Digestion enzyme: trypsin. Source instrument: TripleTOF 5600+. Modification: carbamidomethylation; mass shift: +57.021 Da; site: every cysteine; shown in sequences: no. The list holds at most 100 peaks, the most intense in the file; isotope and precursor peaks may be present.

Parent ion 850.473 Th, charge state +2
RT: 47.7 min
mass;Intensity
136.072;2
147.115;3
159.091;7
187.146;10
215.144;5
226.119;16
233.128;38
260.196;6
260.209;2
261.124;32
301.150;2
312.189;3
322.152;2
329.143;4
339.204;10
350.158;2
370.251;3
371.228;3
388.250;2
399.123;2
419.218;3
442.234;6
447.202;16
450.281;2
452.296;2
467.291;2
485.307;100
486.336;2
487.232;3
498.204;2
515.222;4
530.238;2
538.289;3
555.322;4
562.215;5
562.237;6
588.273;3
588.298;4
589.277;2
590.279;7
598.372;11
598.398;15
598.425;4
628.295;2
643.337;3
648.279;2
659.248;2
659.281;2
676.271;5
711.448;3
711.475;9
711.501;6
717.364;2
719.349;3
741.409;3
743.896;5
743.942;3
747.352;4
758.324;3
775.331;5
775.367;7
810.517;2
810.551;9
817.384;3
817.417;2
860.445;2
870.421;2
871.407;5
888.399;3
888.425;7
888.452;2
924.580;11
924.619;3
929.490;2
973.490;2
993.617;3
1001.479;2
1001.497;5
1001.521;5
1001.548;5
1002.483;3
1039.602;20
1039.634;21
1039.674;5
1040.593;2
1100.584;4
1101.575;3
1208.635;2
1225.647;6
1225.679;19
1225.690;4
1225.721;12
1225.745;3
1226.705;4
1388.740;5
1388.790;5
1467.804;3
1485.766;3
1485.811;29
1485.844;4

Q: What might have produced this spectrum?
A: TLPYWNEVIVPQIK, probability 98%

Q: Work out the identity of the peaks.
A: 136.072 [immonium Y], 147.115 [y1], 159.091 [immonium W], 187.146 [a2], 260.196 [y2], 312.189 [b3], 371.228 [y3-NH3], 388.250 [y3], 447.202 [internal PYW], 467.291 [y4-H2O], 485.307 [y4], 643.337 [b5-H2O], 775.367 [b6], 1039.602 [y9], 1225.690 [y10], 1388.740 [y11], 1467.804 [y12-H2O], 1485.811 [y12]

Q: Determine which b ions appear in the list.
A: b3 and b6.

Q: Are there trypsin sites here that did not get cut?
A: None present.

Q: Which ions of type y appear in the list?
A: y1, y2, y3, y4, y9, y10, y11 and y12.

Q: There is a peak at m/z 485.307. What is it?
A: m/z 485.307 is assigned as y4, that is, the last 4 residues (PQIK), charge 1+.